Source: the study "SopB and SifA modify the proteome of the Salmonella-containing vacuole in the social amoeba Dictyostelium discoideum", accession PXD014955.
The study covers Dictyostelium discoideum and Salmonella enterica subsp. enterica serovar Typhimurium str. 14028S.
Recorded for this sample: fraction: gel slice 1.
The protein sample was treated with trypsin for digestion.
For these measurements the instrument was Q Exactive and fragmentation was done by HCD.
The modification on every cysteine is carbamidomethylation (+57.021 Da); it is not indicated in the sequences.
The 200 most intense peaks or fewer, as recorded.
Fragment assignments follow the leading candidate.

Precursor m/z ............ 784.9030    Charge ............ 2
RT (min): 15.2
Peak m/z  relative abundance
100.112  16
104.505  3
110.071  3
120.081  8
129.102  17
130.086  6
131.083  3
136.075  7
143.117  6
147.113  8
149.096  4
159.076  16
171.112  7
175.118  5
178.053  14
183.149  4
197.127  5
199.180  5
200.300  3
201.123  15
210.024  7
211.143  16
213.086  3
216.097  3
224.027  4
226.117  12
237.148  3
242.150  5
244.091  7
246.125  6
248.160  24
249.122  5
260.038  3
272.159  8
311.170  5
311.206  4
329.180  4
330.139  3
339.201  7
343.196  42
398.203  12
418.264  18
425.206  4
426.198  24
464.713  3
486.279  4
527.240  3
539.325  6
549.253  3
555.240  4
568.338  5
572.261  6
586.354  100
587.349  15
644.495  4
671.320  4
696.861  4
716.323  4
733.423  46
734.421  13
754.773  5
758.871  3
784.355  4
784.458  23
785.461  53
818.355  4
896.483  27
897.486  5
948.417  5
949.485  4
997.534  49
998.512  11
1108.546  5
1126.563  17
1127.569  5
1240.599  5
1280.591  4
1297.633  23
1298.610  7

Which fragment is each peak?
[(147.113, "y1"), (248.160, "y2"), (418.264, "y4"), (586.354, "y6"), (733.423, "y7"), (896.483, "y8"), (997.534, "y9"), (1126.563, "y10"), (1240.599, "y11"), (1297.633, "y12"), (159.076, "b2"), (272.159, "b3"), (329.180, "b4"), (572.261, "b6"), (129.102, "y1-H2O"), (130.086, "y1-NH3"), (568.338, "y6-H2O"), (696.861, "y13-H2O^2"), (311.170, "b4-H2O"), (425.206, "b5-H2O"), (426.198, "b5-NH3"), (555.240, "b6-NH3"), (818.355, "b8-H2O"), (131.083, "a2"), (143.117, "int(GL-CO)"), (171.112, "int(GL)"), (216.097, "int(NE-CO)"), (226.117, "int(PAG)"), (242.150, "int(AGI)"), (244.091, "int(NE)"), (339.201, "int(PAGI)"), (343.196, "int(AGIT)"), (120.081, "immonium F"), (136.075, "immonium Y"), (734.421, "y7 iso1"), (897.486, "y8 iso1"), (1127.569, "y10 iso1")]

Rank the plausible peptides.
  TGLGNETYFPAGITK (very high)

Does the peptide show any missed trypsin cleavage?
None were missed.

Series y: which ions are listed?
y1, y2, y4, y6, y7, y8, y9, y10, y11 and y12.